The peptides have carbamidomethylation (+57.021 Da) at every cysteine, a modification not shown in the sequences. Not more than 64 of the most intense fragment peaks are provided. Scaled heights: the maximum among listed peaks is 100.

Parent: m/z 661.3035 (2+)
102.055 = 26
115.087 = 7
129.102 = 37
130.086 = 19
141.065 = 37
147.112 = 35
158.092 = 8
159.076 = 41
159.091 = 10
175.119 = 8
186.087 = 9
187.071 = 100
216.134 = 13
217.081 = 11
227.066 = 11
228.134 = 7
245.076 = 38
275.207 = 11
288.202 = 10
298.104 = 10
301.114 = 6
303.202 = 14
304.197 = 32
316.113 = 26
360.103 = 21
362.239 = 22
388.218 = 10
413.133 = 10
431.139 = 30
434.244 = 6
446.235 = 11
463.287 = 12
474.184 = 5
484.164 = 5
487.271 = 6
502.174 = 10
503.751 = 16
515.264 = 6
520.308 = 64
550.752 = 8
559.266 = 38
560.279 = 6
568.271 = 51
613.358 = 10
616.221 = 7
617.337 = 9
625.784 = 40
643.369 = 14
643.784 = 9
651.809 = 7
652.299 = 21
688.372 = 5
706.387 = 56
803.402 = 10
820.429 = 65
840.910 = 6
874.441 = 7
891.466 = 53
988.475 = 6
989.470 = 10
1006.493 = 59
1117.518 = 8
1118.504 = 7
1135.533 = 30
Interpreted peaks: 147.112 [y1] | 275.207 [y2] | 362.239 [y3] | 463.287 [y4] | 520.308 [y5] | 706.387 [y6] | 820.429 [y7] | 891.466 [y8] | 446.235 [y8++] | 1006.493 [y9] | 503.751 [y9++] | 1135.533 [y10] | 568.271 [y10++] | 625.784 [y11++] | 187.071 [b2] | 316.113 [b3] | 431.139 [b4] | 502.174 [b5] | 616.221 [b6] | 129.102 [y1-H2O] | 130.086 [y1-NH3] | 688.372 [y6-H2O] | 803.402 [y7-NH3] | 874.441 [y8-NH3] | 988.475 [y9-H2O] | 989.470 [y9-NH3] | 1117.518 [y10-H2O] | 1118.504 [y10-NH3] | 559.266 [y10-H2O++] | 298.104 [b3-H2O] | 413.133 [b4-H2O] | 484.164 [b5-H2O] | 159.076 [a2] | 474.184 [a5] | 652.299 [precursor-H2O++] | 158.092 [AN-CO internal] | 186.087 [AN internal] | 216.134 [SK internal] | 217.081 [DE-CO internal] | 227.066 [DE-H2O internal] | 245.076 [DE internal] | 301.114 [DAN internal] | 360.103 [DED internal] | 102.055 [imm. E] | 159.091 [imm. W]
Matches: {"ADEDANWGTSKK": "99%"}
Calculated monoisotopic mass: 1320.5946 Da
Precursor error: -1.6 ppm
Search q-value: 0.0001
Taxon: Marchantia polymorpha
Neutral mass: 1320.592 Da

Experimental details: The sample was prepared from Marchantia polymorpha. The proteins were cleaved with trypsin. Fragmentation by HCD; spectra measured on Q Exactive Plus.